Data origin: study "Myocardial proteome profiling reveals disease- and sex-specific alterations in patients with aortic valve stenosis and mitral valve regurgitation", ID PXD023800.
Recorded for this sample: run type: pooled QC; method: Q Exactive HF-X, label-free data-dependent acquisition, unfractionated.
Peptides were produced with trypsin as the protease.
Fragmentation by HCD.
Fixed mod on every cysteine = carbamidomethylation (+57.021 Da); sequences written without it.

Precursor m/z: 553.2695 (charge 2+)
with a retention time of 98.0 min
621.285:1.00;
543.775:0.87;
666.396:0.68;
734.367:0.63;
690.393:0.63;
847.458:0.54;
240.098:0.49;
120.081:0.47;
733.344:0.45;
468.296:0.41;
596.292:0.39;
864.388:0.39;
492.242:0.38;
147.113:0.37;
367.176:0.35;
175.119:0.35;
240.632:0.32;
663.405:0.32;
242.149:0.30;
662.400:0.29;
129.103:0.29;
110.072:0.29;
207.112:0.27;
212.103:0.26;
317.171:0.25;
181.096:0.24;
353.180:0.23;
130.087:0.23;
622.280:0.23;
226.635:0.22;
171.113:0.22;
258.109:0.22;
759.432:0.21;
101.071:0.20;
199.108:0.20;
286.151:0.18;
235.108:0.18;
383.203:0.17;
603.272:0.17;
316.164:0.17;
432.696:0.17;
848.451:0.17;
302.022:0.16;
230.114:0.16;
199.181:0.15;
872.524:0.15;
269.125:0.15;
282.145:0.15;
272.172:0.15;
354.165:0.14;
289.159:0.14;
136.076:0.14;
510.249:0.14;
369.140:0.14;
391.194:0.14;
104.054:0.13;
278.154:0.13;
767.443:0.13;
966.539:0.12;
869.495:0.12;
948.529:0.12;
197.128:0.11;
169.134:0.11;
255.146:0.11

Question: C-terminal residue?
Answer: Lysine, written K.

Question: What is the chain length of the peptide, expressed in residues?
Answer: It contains 10 residues.

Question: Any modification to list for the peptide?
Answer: Modifications to report: none.

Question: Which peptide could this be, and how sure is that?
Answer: GAIMHFGNMK (99%)

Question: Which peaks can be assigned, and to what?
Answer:
ion	m/z
y(1) +K	147.113
y(2) +M	278.154
y(5) +FGN	596.292
y(6) +H	733.344
y(6) 2+	367.176
y(7) +M	864.388
y(7) 2+	432.696
b(3) +GAI	242.149
b(5) +MH	510.249
y(1)-H2O	129.103
y(1)-NH3	130.087
b(5)-H2O	492.242
a(2)	101.071
M immonium	104.054
H immonium	110.072
F immonium	120.081

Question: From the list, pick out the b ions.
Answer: b3 and b5.